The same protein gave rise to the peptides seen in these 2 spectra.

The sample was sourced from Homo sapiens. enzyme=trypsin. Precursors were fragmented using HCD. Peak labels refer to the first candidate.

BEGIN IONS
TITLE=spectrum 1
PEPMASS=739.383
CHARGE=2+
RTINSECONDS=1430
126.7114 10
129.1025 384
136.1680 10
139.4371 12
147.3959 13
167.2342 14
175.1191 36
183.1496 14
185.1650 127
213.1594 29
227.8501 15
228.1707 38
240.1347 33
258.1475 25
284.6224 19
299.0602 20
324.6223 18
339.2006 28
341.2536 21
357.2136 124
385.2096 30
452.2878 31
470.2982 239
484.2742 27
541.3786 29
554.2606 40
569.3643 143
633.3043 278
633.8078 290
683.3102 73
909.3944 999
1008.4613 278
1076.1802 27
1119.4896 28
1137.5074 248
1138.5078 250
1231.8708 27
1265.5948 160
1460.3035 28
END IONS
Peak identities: 175.1191 (y1) | 554.2606 (y4) | 909.3944 (y7) | 1008.4613 (y8) | 1137.5074 (y9) | 1265.5948 (y10) | 633.3043 (y10^2) | 213.1594 (b2) | 341.2536 (b3) | 470.2982 (b4) | 569.3643 (b5) | 1119.4896 (y9-H2O) | 452.2878 (b4-H2O) | 185.1650 (a2) | 228.1707 (int VK) | 339.2006 (int VKE-H2O) | 357.2136 (int VKE) | 633.8078 (y10^2+i) | 1138.5078 (y9+i)
Shortlist:
* LVKEVPEEYSER (confidence 99%)

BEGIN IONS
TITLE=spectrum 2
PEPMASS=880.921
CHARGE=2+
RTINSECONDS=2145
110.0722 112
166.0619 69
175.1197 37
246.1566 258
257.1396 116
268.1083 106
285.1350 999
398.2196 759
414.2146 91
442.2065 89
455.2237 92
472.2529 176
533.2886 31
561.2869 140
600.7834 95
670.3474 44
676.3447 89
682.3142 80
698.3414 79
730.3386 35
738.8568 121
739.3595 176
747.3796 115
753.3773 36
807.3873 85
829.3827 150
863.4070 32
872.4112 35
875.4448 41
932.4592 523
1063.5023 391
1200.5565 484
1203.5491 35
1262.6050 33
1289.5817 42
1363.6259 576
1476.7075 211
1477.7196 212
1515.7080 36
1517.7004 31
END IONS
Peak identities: 175.1197 (y1) | 246.1566 (y2) | 472.2529 (y4) | 676.3447 (y6) | 747.3796 (y7) | 875.4448 (y8) | 932.4592 (y9) | 1063.5023 (y10) | 1200.5565 (y11) | 600.7834 (y11^2) | 1363.6259 (y12) | 682.3142 (y12^2) | 1476.7075 (y13) | 738.8568 (y13^2) | 807.3873 (y14^2) | 285.1350 (b2) | 398.2196 (b3) | 561.2869 (b4) | 698.3414 (b5) | 829.3827 (b6) | 1289.5817 (b11) | 455.2237 (y4-NH3) | 257.1396 (a2) | 533.2886 (a4) | 670.3474 (a5) | 872.4112 (prec-NH3^2) | 414.2146 (int HIY) | 110.0722 (H immonium) | 739.3595 (y13^2+i) | 1477.7196 (y13+i)
Shortlist:
* FHIYHMGQAGFPEAR (confidence 99%)

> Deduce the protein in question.
G protein-coupled receptor kinase 6 (GRK6, P43250).

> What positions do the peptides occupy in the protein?
FHIYHMGQAGFPEAR (273-287), LVKEVPEEYSER (400-411).

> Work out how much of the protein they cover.
Residue count: 27 covered of 576 total (5%).